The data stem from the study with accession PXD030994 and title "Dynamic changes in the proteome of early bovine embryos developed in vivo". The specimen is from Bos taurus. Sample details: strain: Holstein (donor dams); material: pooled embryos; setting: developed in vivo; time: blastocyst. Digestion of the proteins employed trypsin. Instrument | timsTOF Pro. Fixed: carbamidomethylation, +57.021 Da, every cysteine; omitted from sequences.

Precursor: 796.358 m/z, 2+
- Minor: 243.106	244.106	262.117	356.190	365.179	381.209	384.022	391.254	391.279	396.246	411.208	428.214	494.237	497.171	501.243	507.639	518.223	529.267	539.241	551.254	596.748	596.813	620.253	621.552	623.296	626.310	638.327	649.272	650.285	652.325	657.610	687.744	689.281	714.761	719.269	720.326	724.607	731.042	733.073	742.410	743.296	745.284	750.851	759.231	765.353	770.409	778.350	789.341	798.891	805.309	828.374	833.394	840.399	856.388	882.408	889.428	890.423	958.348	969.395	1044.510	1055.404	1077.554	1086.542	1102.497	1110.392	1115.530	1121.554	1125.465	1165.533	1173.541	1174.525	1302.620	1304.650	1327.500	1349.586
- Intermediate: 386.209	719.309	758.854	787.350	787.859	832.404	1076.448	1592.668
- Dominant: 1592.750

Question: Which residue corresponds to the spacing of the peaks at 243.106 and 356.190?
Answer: The gap amounts to 113.084; the matching residue is leucine or isoleucine (L/I) at residue mass 113.084.

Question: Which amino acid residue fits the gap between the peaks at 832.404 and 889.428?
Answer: A gap of 57.024 fits glycine (G), residue mass 57.021.

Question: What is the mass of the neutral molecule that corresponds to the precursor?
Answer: 1590.701 Da, calculated as (m/z − 1.00728) × 2.

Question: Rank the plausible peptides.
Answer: QNLAEM(+15.99)GLAM(+15.99)DPNR
Match confidence: very high

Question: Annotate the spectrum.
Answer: y3 = 386.209, y4 = 501.243, y6 = 719.309, y7 = 832.404, y8 = 889.428, y12 = 1349.586, b2 = 243.106, b3 = 356.190, b5-NH3 = 539.241, b7-NH3 = 743.296, b8-NH3 = 856.388, parent-H2O++ = 787.350, parent-NH3++ = 787.859, int(NLAE) = 428.214, y8 M+1 = 890.423

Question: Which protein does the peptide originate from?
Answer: Nucleolar protein 16 (NOP16, Q5E996), residues 51 to 64.